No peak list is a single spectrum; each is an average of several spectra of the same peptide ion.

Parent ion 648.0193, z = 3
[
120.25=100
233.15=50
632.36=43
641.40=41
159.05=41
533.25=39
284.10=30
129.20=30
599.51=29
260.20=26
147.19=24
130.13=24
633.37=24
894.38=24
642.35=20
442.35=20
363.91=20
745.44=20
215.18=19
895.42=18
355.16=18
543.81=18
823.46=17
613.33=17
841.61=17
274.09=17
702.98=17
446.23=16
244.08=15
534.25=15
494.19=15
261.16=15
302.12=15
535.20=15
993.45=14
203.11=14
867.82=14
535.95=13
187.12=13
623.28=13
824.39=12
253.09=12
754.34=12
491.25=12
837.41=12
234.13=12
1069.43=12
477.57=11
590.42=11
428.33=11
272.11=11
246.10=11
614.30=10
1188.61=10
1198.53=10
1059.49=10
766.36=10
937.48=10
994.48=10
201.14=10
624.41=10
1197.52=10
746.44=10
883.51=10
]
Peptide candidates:
* FLKDHIEADQIVSWLK (almost certain, 99%)
Elemental formula: C91H140N22O25; Monoisotopic mass: 1941.0360 Da; Explained intensity: 55%; Backbone bonds with an ion: 11 of 15; Stretches of unproven order: F1-L2, K3-H5, A8-D9
Peak labels: 147.19 [y1], 260.20 [y2], 446.23 [y3], 533.25 [y4], 632.36 [y5], 745.44 [y6], 1059.49 [y9], 1188.61 [y10], 841.61 [y14^2+], 641.40 [b5], 754.34 [b6], 883.51 [b7], 442.35 [b7^2+], 1069.43 [b9], 1197.52 [b10], 129.20 [y1-H2O], 623.28 [b5-H2O], 590.42 [b10-H2O^2+], 233.15 [a2], 613.33 [a5], 599.51 [b10^2+ or b15^3+], 120.25 [imm F], 159.05 [imm W], 534.25 [y4 M+1], 633.37 [y5 M+1], 642.35 [b5 M+1], 746.44 [y6 M+1]

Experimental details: Biological source: Zea mays. The method of fragmentation was HCD. Fragment tolerance: 0.5 m/z.